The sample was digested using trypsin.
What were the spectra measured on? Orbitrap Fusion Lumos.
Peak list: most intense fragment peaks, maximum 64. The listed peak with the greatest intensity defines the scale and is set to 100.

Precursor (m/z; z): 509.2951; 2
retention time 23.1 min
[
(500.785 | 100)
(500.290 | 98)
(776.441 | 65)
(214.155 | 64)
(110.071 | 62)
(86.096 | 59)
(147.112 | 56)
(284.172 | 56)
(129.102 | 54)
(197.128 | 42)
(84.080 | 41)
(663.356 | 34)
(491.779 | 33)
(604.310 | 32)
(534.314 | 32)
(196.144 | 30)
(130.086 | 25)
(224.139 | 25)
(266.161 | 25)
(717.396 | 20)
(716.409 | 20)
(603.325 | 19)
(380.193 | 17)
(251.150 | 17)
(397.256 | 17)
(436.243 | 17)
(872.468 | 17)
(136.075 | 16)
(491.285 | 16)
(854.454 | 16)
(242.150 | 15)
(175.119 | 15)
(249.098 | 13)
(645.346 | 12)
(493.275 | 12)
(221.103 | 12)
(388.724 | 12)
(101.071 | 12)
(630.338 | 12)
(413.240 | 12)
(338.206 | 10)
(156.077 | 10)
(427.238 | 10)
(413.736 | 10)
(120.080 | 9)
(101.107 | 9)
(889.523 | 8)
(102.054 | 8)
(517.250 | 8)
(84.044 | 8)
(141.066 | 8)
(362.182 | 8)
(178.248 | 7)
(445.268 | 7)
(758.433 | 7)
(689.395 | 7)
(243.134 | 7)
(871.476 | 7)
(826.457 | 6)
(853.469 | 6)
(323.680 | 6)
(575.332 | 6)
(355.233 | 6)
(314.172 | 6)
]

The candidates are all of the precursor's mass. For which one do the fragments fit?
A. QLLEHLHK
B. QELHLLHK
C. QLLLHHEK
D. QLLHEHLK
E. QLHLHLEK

The peptide is QLLEHLHK (A).

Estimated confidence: 0.99
Annotation:
m/z 500.785: prec-NH3^2+
m/z 500.290: prec-H2O^2+
m/z 776.441: y6
m/z 214.155: a2
m/z 110.071: imm(H)
m/z 86.096: imm(L/I)
m/z 147.112: y1
m/z 284.172: y2
m/z 129.102: y1-H2O
m/z 84.080: imm(K-NH3)
m/z 663.356: y5
m/z 604.310: b5-NH3
m/z 534.314: y4
m/z 130.086: y1-NH3
m/z 224.139: b2-H2O
m/z 266.161: y2-H2O
m/z 717.396: b6-NH3
m/z 716.409: b6-H2O
m/z 603.325: b5-H2O
m/z 380.193: int(LEH)
m/z 251.150: int(HL)
m/z 397.256: y3
m/z 436.243: b7^2+
m/z 854.454: b7-NH3
m/z 242.150: b2
m/z 645.346: y5-H2O
m/z 493.275: int(LLEH)
m/z 388.724: y6^2+
m/z 101.071: a1
m/z 338.206: b3-NH3
m/z 427.238: b7-H2O^2+
m/z 101.107: imm(K)
m/z 889.523: y7
m/z 102.054: imm(E)
m/z 517.250: int(EHLH)
m/z 84.044: imm(E-H2O)
m/z 362.182: int(LEH-H2O)
m/z 445.268: y7^2+
m/z 758.433: y6-H2O
m/z 243.134: int(LE)
m/z 871.476: b7
m/z 853.469: b7-H2O
m/z 355.233: b3